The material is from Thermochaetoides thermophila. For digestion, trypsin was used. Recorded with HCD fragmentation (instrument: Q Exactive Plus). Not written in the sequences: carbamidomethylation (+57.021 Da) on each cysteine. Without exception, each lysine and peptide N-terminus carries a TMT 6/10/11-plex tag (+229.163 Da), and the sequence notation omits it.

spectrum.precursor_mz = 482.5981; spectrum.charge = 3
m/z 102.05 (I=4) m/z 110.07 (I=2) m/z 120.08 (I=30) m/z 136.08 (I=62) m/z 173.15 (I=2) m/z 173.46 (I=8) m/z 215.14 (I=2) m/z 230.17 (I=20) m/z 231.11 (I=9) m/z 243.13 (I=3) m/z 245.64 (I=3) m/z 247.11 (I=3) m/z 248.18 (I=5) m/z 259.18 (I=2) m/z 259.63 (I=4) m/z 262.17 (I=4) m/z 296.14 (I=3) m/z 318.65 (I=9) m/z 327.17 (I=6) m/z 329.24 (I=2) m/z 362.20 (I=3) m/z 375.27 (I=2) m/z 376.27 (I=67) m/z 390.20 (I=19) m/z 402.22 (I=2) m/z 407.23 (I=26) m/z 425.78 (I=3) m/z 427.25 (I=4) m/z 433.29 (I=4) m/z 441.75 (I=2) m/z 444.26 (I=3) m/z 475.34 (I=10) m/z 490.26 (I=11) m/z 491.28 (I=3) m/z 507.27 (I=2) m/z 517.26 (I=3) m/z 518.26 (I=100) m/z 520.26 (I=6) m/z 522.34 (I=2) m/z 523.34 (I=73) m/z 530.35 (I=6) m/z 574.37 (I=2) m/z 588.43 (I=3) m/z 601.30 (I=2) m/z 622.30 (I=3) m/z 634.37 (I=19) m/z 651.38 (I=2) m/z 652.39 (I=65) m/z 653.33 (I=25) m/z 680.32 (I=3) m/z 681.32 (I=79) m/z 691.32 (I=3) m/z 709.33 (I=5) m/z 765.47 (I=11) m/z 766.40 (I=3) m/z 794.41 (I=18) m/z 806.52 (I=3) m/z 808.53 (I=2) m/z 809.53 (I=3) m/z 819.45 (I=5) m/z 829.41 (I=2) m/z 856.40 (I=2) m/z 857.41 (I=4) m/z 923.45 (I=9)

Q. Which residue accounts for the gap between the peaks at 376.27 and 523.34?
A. Measured gap 147.07 versus residue mass 147.07: a match to phenylalanine (F).

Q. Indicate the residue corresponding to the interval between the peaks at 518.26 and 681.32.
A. The gap comes to 163.06. The residue that fits is tyrosine (Y), residue mass 163.06.

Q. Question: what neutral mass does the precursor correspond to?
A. Applying (m/z − 1.00728) × 3 yields 1444.772 Da.

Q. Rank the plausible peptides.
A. CQYLEFK
Conf.: confident

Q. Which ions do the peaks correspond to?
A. 518.26 = b2, 681.32 = b3, 523.34 = y2, 376.27 = y1, 652.39 = y3, 136.08 = Imm-Y, 120.08 = Imm-F, 653.33 = a3, 230.17 = tag ion, 390.20 = b1, 634.37 = y3-H2O, 794.41 = b4, 765.47 = y4, 490.26 = a2, 923.45 = b5, 102.05 = Imm-E, 262.17 = y2^2+, 766.40 = a4, 243.13 = internal-LE, 362.20 = a1, 215.14 = internal-LE-CO

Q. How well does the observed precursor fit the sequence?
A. Theoretical m/z = 482.6003, thus error = -4.5 ppm.

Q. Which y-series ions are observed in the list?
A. y1, y2, y3 and y4.

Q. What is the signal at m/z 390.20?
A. Peak at m/z 390.20, assigned b1: the first residue (C), charge 1+.